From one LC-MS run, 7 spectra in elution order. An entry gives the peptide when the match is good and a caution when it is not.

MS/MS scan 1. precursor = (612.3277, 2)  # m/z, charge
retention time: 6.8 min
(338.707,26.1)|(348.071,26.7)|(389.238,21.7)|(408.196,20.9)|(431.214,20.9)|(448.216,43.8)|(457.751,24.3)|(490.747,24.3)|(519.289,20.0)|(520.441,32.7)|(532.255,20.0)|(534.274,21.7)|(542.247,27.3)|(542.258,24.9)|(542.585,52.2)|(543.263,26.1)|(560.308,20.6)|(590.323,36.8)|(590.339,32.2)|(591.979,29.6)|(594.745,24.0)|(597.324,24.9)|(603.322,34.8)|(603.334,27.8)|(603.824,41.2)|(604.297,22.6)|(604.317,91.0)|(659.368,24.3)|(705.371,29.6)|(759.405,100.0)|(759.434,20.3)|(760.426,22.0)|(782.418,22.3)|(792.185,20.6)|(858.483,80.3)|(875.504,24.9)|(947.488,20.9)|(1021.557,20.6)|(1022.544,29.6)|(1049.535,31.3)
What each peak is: 431.214 [b9-H2O++] | 448.216 [b5] | 519.289 [y5] | 603.322 [parent-H2O++] | 603.824 [parent-NH3++] | 705.371 [b7] | 759.405 [y7-NH3] | 858.483 [y8-NH3] | 875.504 [y8] | 1021.557 [y9-NH3] | 1049.535 [b11]
Best candidate: GGAYVTRSSAVR [good]
Precursor error: -0.8 ppm
Cleavages seen: 4 of 11
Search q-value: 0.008
Residues the ladder does not order: G1-Y4, T6-R7, S8-V11

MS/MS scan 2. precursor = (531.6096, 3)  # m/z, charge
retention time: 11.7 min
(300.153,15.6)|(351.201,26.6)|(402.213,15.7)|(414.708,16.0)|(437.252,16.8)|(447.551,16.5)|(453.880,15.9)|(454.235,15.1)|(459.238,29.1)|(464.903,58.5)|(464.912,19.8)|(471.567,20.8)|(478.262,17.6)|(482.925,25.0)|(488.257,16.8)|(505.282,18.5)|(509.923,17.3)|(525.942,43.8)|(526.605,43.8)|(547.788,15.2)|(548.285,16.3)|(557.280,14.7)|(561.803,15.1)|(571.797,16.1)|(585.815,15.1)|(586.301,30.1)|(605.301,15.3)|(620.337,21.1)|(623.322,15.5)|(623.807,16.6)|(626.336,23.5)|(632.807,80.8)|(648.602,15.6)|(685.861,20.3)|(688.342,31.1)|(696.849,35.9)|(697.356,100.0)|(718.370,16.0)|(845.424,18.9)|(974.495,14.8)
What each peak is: 300.153 [y5-NH3++] | 351.201 [y3] | 414.708 [y7-NH3++] | 464.903 [y12+++] | 488.257 [y4] | 620.337 [b6] | 623.807 [y11-H2O++] | 632.807 [y11++] | 685.861 [b12++] | 688.342 [y12-NH3++] | 696.849 [y12++] | 845.424 [y7]
Best candidate: SLKGFSQQTQHKGF [firm]
Precursor error: -2.3 ppm
Cleavages seen: 7 of 13
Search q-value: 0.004
Residues the ladder does not order: S1-L2, G4-S6, Q8-Q10, G13-F14

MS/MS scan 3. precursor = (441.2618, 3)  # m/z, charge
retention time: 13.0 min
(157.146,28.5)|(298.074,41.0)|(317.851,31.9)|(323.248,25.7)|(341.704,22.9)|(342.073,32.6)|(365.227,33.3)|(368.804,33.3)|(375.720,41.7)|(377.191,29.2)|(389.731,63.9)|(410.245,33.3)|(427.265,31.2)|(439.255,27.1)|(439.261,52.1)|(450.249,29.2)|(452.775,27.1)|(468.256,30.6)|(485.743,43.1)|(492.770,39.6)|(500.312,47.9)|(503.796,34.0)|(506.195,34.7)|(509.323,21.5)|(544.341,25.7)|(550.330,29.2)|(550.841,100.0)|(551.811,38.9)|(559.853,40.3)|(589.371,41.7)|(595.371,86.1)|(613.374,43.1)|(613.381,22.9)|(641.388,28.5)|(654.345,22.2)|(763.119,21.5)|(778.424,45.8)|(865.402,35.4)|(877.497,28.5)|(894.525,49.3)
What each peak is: 365.227 [int. HVK] | 410.245 [b4-H2O] | 427.265 [y4-H2O] | 439.255 [b9++] | 468.256 [b5-NH3] | 544.341 [y5] | 550.841 [b11-H2O++] | 559.853 [b11++] | 595.371 [b12++] | 778.424 [b8] | 877.497 [b9] | 894.525 [y9]
Best candidate: TGLRGGVHVKLAN [fair]

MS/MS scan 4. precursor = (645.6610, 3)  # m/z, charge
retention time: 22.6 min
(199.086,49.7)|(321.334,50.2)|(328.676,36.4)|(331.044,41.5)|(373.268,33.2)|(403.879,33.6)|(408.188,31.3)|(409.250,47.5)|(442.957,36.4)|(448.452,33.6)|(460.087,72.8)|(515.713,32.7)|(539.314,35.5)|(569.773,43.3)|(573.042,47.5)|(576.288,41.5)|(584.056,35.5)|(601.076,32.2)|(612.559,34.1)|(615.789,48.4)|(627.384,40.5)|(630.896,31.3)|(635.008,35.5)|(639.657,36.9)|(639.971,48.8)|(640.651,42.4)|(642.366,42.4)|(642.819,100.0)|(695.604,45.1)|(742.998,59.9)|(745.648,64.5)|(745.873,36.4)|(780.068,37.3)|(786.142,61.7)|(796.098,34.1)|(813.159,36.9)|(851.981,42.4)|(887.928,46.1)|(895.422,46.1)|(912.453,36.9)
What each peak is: 569.773 [y9++] | 576.288 [b10-H2O++] | 639.657 [parent-H2O+++] | 639.971 [parent-NH3+++] | 642.819 [b11++] | 895.422 [y7] | 912.453 [b8]
Best candidate: QNRDGIIDKEDLRDTF [tentative]

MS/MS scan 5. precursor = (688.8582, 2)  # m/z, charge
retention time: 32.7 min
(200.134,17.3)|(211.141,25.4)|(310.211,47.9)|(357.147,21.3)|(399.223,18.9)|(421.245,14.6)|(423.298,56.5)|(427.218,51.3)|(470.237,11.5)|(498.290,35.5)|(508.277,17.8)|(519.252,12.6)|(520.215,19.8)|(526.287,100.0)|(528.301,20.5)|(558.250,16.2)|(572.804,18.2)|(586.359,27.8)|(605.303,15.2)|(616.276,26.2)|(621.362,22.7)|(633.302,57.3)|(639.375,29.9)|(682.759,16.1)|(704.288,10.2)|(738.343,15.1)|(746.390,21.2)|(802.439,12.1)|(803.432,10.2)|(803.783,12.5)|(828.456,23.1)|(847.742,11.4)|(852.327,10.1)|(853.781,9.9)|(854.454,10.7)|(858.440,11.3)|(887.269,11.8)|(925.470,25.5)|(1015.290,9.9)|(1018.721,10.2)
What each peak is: 310.211 [int. PLV] | 399.223 [a4] | 423.298 [int. PLVL] | 427.218 [b4] | 470.237 [int. NQNL] | 498.290 [a5] | 508.277 [b5-H2O] | 520.215 [int. YNQN] | 526.287 [b5] | 558.250 [y5-NH3] | 586.359 [int. PLVLY] | 621.362 [b6-H2O] | 639.375 [b6] | 738.343 [y6] | 802.439 [b7]
Best candidate: SEPLVLYNQNLS [good]
Precursor error: +2.5 ppm
Cleavages seen: 4 of 11
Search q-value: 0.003
Residues the ladder does not order: S1-L4, N8-S12

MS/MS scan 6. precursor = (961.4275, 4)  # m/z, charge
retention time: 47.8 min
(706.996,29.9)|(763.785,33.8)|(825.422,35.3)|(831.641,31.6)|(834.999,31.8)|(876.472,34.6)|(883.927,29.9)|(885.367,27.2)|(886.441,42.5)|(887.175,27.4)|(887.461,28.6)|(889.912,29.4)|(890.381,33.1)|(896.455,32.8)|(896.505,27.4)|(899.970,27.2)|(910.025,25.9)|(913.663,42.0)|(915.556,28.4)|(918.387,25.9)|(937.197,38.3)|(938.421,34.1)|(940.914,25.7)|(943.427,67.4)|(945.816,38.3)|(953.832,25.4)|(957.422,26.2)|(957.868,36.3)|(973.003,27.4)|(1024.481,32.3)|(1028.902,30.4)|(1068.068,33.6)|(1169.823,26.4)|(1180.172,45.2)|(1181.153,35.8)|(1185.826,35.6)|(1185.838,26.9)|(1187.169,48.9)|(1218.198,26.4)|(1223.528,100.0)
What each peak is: no ion series assigned
Best candidate: not identified

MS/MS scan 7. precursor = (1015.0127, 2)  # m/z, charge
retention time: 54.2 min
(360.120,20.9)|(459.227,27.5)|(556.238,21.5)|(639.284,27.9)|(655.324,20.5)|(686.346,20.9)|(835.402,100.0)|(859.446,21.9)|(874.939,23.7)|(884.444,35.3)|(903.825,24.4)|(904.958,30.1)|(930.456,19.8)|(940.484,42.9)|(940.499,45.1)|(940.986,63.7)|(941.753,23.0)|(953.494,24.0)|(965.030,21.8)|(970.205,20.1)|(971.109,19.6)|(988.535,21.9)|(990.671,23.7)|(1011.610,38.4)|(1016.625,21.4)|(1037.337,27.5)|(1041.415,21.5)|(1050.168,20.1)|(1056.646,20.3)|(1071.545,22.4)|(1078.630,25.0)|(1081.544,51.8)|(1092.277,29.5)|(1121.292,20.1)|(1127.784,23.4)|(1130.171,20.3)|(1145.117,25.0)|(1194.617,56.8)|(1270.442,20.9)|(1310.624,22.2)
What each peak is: 459.227 [int. PVFD] | 639.284 [y5] | 655.324 [b6] | 835.402 [y7] | 874.939 [b16-H2O++] | 904.958 [y16++] | 940.484 [b17++] | 940.986 [b17++ isotope] | 1081.544 [b10] | 1194.617 [b11]
Best candidate: GYPHISVNNVLPVFDNLM [good]
Precursor error: -1.5 ppm
Cleavages seen: 6 of 17
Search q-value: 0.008
Residues the ladder does not order: G1-Y2, P3-S6, V7-V10, P12-V13, F14-L17

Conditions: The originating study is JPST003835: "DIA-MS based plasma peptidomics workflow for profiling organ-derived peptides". Origin (species): Mus musculus. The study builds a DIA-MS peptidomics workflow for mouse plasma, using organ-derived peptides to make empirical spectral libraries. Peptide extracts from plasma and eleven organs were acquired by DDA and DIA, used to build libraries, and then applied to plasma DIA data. The sample: material: muscle; extract: endogenous peptide extract. The samples were not digested with a protease. Acquisition was done on timsTOF HT.